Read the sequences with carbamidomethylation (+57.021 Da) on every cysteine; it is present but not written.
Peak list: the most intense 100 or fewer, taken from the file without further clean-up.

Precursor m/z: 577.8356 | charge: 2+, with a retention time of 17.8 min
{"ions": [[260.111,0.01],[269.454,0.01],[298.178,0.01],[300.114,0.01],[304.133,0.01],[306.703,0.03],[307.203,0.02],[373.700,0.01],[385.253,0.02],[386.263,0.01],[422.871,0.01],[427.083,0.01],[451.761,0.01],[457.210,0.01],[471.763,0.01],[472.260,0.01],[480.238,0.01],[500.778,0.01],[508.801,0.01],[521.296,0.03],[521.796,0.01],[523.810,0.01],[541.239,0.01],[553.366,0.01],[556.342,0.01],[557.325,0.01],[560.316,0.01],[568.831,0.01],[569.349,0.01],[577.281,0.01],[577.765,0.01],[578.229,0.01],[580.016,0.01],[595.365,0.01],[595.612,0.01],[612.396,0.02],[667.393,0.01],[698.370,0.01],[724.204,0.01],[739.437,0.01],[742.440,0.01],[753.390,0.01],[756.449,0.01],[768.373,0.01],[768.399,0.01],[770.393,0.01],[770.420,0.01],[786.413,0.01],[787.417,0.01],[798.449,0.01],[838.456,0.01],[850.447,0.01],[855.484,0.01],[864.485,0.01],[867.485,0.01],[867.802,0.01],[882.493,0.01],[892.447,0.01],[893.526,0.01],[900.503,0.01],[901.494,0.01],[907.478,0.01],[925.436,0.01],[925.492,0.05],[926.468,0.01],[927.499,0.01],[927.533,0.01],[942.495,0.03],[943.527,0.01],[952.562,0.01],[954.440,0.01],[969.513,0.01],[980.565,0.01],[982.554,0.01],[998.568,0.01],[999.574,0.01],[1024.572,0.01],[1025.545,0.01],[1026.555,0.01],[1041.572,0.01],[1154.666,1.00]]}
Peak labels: 385.253 = y3 +PIR, 612.396 = y5 +AR, 306.703 = y5 2+, 798.449 = y7 +GE, 855.484 = y8 +G, 942.495 = y9 +S, 471.763 = y9 2+, 1041.572 = y10 +V, 521.296 = y10 2+, 770.420 = b8, 867.485 = b9 +P, 980.565 = b10 +I, 595.365 = y5-NH3, 838.456 = y8-NH3, 925.492 = y9-NH3, 1024.572 = y10-NH3, 753.390 = b8-NH3, 850.447 = b9-NH3, 952.562 = a10, 568.831 = precursor-H2O 2+, 1154.666 = precursor, 307.203 = y5 2+ 13C, 521.796 = y10 2+ 13C
Top candidate: LVSGGEARPIR
Confidence: 0.90
PTMs: none | Formula: C49H87N17O15 | Monoisotopic mass: 1153.6568 Da | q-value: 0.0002 | Measured neutral mass: 1153.657 Da

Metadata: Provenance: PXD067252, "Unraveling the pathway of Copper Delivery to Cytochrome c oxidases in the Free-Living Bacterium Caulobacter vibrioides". The sample under study is from Caulobacter vibrioides NA1000. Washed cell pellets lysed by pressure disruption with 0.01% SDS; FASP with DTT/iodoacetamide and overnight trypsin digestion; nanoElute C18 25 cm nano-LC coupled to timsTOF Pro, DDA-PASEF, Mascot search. Sample details: strain: NA1000; material: whole cells. For digestion, trypsin was used. Data were collected on timsTOF Pro.